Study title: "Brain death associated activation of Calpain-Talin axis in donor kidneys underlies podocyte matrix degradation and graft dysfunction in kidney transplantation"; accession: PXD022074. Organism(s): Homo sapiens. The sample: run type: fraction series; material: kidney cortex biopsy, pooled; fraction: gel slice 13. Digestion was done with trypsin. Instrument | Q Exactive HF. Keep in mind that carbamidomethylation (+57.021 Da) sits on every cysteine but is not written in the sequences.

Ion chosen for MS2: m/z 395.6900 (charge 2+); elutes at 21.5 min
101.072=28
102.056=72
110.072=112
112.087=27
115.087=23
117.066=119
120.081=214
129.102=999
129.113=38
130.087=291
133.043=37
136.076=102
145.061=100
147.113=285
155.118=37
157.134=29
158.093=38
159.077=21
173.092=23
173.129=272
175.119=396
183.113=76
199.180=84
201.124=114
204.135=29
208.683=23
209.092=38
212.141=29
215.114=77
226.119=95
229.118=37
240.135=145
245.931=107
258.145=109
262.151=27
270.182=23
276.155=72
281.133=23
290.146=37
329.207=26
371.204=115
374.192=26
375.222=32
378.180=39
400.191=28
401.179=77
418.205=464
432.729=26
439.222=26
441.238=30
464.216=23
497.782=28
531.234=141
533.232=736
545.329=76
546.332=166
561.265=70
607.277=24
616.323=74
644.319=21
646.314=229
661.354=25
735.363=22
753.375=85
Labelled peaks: y1 +R (175.119); y2 +D (290.146); y3 +Q (418.205); y4 +D (533.232); y5 +L (646.314); b2 +GS (145.061); b3 +L (258.145); y1-NH3 (158.093); y3-H2O (400.191); y3-NH3 (401.179); b3-H2O (240.135); a2 (117.066); Imm-Q (101.072); Imm-R-NH3 (112.087); Imm-R (129.113)
Possible peptides:
1) GSLDQDR (prob. 99%)
PTMs: none | Molecular formula: C30H51N11O14 | Monoisotopic mass: 789.3617 Da | Precursor mass error: +4.7 ppm | Matched intensity: 37% | Bond coverage: 5 of 6 | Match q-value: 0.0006 | Protein: Glutathione synthetase (GSS, P48637) | Location: 246-252 | Organism: Homo sapiens | Measured neutral mass: 789.365 Da | Stretches of unproven order: G1-S2